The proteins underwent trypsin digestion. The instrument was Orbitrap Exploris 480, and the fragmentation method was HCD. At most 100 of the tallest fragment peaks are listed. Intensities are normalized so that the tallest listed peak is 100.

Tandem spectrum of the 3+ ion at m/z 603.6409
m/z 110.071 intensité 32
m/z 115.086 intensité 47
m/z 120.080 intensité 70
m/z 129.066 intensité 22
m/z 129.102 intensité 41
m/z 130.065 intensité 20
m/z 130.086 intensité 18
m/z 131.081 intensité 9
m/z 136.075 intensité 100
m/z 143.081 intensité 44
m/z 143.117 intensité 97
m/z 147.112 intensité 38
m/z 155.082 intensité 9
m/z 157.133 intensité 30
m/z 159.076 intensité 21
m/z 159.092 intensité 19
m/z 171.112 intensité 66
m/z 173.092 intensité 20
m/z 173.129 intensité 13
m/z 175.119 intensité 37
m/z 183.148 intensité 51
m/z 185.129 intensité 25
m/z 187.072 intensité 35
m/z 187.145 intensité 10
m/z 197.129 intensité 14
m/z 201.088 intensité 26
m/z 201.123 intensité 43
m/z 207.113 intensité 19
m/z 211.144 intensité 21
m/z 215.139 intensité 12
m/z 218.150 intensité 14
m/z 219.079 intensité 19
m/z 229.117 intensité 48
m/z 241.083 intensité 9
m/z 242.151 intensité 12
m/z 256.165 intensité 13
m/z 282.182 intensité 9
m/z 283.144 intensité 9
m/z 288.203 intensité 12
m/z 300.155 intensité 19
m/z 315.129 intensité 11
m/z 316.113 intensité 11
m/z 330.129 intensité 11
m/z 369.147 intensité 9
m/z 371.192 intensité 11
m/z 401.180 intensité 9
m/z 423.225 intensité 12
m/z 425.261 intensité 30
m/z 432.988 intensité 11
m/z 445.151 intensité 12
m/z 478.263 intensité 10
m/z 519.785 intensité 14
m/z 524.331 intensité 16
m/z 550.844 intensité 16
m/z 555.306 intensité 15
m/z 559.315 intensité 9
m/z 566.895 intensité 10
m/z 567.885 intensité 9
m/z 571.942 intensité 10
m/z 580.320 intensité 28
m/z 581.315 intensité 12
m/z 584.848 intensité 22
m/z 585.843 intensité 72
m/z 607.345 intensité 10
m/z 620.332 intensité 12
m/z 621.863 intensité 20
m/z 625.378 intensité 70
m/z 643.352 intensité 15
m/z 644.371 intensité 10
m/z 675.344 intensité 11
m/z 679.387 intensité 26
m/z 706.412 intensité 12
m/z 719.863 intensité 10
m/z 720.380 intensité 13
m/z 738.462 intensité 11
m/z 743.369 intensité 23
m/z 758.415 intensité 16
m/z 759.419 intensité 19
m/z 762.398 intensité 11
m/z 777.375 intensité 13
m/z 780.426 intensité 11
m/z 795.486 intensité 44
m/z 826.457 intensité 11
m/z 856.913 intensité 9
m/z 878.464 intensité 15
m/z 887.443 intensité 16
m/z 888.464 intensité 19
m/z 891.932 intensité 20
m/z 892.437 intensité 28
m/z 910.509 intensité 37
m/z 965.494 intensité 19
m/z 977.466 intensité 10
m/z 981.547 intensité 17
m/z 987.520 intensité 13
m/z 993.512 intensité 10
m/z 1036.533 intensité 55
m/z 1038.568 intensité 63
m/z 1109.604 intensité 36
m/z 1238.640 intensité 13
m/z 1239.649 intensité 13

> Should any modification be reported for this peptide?
No reportable modification.

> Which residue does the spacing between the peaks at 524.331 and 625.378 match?
A residue mass of 101.048, that of threonine (T), matches the observed gap of 101.047.

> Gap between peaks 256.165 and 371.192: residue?
The distance between the peaks is 115.027, which fits the residue mass of aspartate (D), 115.027.

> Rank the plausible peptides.
AALDAEEAGADGITVHLR (confidence 0.99)

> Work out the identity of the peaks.
imm H	110.071
a_2	115.086
b_2	143.081
y_1	175.119
b_3	256.165
y_2	288.203
int. ALD	300.155
int. AGAD	315.129
int. DAE	316.113
int. AEE	330.129
b_4	371.192
y_3	425.261
y_10++	519.785
y_4	524.331
y_11++	555.306
y_5	625.378
y_13-H2O++	675.344
y_14++	719.863
y_6	738.462
y_15++	777.375
y_7	795.486
y_8	910.509
y_9	981.547
y_10	1038.568
y_11	1109.604
y_12	1238.640
y_12 iso1	1239.649